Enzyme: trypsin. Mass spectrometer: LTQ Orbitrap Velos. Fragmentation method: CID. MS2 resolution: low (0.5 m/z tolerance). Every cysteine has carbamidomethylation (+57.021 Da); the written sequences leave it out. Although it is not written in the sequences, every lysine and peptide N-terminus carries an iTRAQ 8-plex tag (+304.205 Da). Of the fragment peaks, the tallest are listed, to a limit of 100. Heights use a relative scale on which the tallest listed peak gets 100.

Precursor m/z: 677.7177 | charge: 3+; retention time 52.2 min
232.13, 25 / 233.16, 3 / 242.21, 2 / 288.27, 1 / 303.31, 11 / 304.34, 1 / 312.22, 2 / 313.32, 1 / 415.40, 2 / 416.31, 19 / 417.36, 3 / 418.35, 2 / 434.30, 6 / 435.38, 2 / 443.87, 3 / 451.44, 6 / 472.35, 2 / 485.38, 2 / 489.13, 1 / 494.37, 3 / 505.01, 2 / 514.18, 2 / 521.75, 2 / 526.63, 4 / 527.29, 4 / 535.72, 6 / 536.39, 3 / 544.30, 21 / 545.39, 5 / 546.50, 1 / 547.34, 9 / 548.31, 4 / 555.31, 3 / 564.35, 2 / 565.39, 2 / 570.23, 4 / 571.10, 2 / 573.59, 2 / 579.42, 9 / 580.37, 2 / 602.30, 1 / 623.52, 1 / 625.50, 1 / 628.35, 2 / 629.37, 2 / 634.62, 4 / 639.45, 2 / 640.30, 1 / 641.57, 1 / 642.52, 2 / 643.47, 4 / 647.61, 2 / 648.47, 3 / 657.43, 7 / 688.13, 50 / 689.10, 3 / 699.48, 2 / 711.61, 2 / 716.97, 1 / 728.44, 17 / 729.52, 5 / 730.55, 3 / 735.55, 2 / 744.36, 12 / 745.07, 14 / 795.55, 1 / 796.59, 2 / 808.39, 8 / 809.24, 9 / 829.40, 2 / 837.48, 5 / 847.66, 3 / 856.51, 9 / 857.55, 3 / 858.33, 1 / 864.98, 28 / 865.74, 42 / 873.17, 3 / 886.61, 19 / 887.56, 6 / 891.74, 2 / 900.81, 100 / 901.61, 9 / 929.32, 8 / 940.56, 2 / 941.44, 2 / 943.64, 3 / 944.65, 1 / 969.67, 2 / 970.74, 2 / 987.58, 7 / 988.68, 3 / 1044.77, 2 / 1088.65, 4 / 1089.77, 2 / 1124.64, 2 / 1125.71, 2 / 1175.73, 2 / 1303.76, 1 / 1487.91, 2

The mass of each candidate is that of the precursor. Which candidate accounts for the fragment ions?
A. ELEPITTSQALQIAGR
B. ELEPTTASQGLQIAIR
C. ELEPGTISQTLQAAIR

(A)
How many b and y ions does each candidate match? 20 for A, 6 for B and 8 for C.

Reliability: 99%
Labelled peaks: {"y2": 232.13, "y3": 303.31, "y4": 416.31, "y4+i": 417.36, "b1": 434.30, "b1+i": 435.38, "y9^2": 472.35, "y5-17": 527.29, "y5": 544.30, "y5+i": 545.39, "b2": 547.34, "b2+i": 548.31, "y11-18^2": 564.35, "b8-18^2": 579.42, "b9-18^2": 643.47, "a3": 648.47, "y6": 657.43, "b10^2": 688.13, "y7": 728.44, "y7+i": 729.52, "b11-18^2": 735.55, "b11^2": 744.36, "b12^2": 808.39, "y8": 856.51, "y8+i": 857.55, "b13^2": 864.98, "b5": 886.61, "b5+i": 887.56, "b14^2": 900.81, "y9": 943.64, "y9+i": 944.65, "b6": 987.58, "b6+i": 988.68, "b7": 1088.65, "b7+i": 1089.77, "b8": 1175.73, "b9": 1303.76}